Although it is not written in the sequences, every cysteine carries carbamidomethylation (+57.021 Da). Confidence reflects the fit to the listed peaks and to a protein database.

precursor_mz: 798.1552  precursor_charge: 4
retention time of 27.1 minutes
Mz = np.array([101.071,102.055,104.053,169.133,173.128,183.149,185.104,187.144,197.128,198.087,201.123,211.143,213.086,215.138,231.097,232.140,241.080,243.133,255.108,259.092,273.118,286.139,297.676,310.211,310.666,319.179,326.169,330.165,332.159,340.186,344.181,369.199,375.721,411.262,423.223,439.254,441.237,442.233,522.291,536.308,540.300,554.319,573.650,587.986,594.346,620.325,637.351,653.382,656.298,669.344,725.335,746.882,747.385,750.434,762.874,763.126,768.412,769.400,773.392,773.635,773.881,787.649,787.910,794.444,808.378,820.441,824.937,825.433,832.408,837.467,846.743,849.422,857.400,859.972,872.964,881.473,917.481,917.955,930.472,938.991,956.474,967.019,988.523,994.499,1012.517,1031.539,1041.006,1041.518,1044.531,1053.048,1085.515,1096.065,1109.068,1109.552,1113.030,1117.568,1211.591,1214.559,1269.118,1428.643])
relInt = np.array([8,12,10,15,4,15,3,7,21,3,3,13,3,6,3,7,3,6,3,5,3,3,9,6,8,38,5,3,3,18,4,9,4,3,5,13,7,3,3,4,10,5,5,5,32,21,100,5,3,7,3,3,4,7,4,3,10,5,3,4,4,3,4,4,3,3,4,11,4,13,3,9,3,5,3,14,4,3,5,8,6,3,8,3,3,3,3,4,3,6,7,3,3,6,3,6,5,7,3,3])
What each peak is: 232.140 = y2 | 369.199 = y3 | 185.104 = y3²⁺ | 637.351 = y5 | 319.179 = y5²⁺ | 750.434 = y6 | 375.721 = y6²⁺ | 837.467 = y7 | 746.882 = y14²⁺ | 824.937 = y15²⁺ | 881.473 = y16²⁺ | 587.986 = y16³⁺ | 938.991 = y17²⁺ | 988.523 = y18²⁺ | 1053.048 = y19²⁺ | 1117.568 = y20²⁺ | 1211.591 = y22²⁺ | 1269.118 = y23²⁺ | 197.128 = b2 | 310.211 = b3 | 439.254 = b4 | 540.300 = b5 | 653.382 = b6 | 768.412 = b7 | 825.433 = b8 | 956.474 = b9 | 1085.515 = b10 | 1214.559 = b11 | 1428.643 = b13 | 849.422 = b15²⁺ | 1041.006 = b19²⁺ | 1113.030 = b21²⁺ | 620.325 = y5-NH3 | 310.666 = y5-NH3²⁺ | 820.441 = y7-NH3 | 872.964 = y16-NH3²⁺ | 930.472 = y17-NH3²⁺ | 1044.531 = y19-NH3²⁺ | 522.291 = b5-H2O | 917.955 = b17-NH3²⁺ | 169.133 = a2 | 411.262 = a4 | 173.128 = internal-SI-CO | 183.149 = internal-PL-CO | 187.144 = internal-TL-CO | 201.123 = internal-SI | 211.143 = internal-PL | 213.086 = internal-ET-H2O | 215.138 = internal-TL | 231.097 = internal-ET | 241.080 = internal-EE-H2O | 243.133 = internal-LE | 255.108 = internal-QSG-H2O | 259.092 = internal-EE | 273.118 = internal-QSG | 286.139 = internal-LDG | 326.169 = internal-LET-H2O | 330.165 = internal-TLD | 340.186 = internal-PLE | 344.181 = internal-LET | 554.319 = internal-PLETL | 669.344 = internal-PLETLD | 101.071 = imm Q | 102.055 = imm E | 104.053 = imm M | 747.385 = y14²⁺+i
Best hit: VPLETLDGMEEVDIRPGTQSGQSIPK[Carbamyl]HGR (90%)
Formula: C134H221N41O47S
Bond coverage: 21 of 28
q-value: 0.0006
Organism: Streptomyces coelicolor
Neutral mass: 3188.592 Da
Residues the ladder does not order: V1-P2, P16-Q19, S20-G21, P25-K26, G28-R29

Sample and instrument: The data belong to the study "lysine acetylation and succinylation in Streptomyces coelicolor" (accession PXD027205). The sample was taken from Streptomyces coelicolor. Protease: trypsin. Spectra were acquired by HCD fragmentation; the instrument was Q Exactive HF-X.